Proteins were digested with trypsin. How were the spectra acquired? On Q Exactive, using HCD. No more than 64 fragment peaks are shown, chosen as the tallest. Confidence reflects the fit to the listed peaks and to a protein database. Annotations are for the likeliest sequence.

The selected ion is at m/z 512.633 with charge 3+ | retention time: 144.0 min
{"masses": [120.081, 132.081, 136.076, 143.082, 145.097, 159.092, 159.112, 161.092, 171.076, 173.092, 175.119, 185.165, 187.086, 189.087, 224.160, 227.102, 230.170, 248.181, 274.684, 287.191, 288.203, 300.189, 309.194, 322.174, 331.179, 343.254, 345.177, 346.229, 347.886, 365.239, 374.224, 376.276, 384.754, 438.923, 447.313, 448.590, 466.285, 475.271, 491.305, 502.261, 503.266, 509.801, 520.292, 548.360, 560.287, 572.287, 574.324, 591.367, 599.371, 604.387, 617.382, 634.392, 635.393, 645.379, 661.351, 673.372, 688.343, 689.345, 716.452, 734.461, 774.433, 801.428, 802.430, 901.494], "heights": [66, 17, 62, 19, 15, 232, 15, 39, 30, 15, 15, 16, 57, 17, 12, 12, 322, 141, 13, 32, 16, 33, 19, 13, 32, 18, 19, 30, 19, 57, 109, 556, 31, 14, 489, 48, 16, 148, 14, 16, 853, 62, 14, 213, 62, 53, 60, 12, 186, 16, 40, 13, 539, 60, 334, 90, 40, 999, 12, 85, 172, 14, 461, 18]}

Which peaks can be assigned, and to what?
- y1, 376.276
- y2, 447.313
- y2^2+, 224.160
- y3, 548.360
- y3^2+, 274.684
- y4, 635.393
- y5, 734.461
- b1, 287.191
- b2, 374.224
- b3, 503.266
- b4, 689.345
- b5, 802.430
- b6, 901.494
- y4-H2O, 617.382
- y4-H2O^2+, 309.194
- y5-H2O, 716.452
- a2, 346.229
- a3, 475.271
- a4, 661.351
- a5, 774.433
- int TA-CO, 145.097
- int ST-CO, 161.092
- int ST-H2O, 171.076
- int TA, 173.092
- int ST, 189.087
- int LVS, 300.189
- imm. W, 159.092
- whole tag, 230.170

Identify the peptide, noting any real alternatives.
- [TMT6plex]-GSEWLVSTAK[TMT6plex]: 99%

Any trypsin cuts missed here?
No.

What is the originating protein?
Nondiscriminating glutamyl-tRNA synthetase EARS2, mitochondrial (EARS2, Q5JPH6), residues 247 to 256.

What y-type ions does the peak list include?
y1, y2, y3, y4 and y5.

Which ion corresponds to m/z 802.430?
Identity of m/z 802.430: b5 - the first 5 residues (GSEWL), charge 1+.